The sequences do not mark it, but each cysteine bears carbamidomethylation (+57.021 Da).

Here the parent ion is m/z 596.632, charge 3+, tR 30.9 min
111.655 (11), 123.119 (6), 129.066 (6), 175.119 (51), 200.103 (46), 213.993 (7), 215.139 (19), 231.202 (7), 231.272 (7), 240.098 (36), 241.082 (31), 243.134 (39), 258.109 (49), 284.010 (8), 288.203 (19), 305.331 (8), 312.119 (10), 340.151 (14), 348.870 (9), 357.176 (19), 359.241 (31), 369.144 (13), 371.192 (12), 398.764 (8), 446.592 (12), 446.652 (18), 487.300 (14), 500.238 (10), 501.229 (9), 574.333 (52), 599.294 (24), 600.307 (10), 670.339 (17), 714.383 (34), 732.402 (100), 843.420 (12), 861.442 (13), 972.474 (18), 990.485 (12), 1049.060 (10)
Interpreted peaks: 175.119 [y1] | 200.103 [internal-AQ] | 215.139 [a2] | 240.098 [internal-EQ-H2O] | 243.134 [b2] | 258.109 [internal-EQ] | 288.203 [y2] | 357.176 [internal-QEV] | 359.241 [y3] | 371.192 [b3] | 487.300 [y4] | 500.238 [b4] | 574.333 [y5] | 670.339 [b6] | 714.383 [y7-H2O] | 732.402 [y7] | 861.442 [y8] | 972.474 [y9-H2O] | 990.485 [y9]
Top candidate: LEQEVAQEEGTSQALR (prob. 0.99)
Modifications: none
Formula: C73H122N22O30
Monoisotopic mass: 1786.8697 Da
Explained intensity: 71%
Protein match: Centrosomal protein of 85 kDa (CEP85, Q6P2H3)
Position in protein: 600-615
Organism: Homo sapiens
Order not fixed by the main ion series: L1-E2, V5-A6, G10-T11

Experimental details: The biological source of the sample is Homo sapiens. The data were collected using HCD fragmentation.